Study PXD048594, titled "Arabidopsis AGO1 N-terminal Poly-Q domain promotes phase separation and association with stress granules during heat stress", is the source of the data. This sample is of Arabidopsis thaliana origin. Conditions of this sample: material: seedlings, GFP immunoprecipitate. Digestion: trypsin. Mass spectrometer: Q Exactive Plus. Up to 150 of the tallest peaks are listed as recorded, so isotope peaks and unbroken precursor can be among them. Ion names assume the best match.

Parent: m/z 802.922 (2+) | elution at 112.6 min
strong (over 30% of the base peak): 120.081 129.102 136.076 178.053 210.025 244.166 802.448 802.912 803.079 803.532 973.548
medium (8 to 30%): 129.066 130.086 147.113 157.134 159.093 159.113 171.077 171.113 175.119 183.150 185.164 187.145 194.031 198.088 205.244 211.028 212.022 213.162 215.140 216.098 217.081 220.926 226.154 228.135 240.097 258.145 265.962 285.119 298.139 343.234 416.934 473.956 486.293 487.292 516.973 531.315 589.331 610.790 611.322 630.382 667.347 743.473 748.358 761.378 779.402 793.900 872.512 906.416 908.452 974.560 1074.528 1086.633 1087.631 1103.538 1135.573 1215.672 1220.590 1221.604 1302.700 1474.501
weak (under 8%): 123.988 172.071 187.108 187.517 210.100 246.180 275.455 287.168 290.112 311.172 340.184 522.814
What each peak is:
147.113: y1
244.166: y2
343.234: y3
531.315: y5
630.382: y6
743.473: y7
872.512: y8
973.548: y9
1086.633: y10
1215.672: y11
1302.700: y12
129.066: b2
216.098: b3
1074.528: b11
129.102: y1-H2O
130.086: y1-NH3
226.154: y2-H2O
198.088: b3-H2O
285.119: b4-H2O
974.560: y9 iso1
1087.631: y10 iso1
Candidate: GASSSELTEIVSTVPK, 0.99
Mods: none
Formula: C68H117N17O27
Theoretical neutral mass: 1603.8305 Da
Matched intensity: 30%
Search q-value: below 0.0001
Neutral mass: 1603.829 Da
Order not shown by the fragments: G1-A2, S12-T13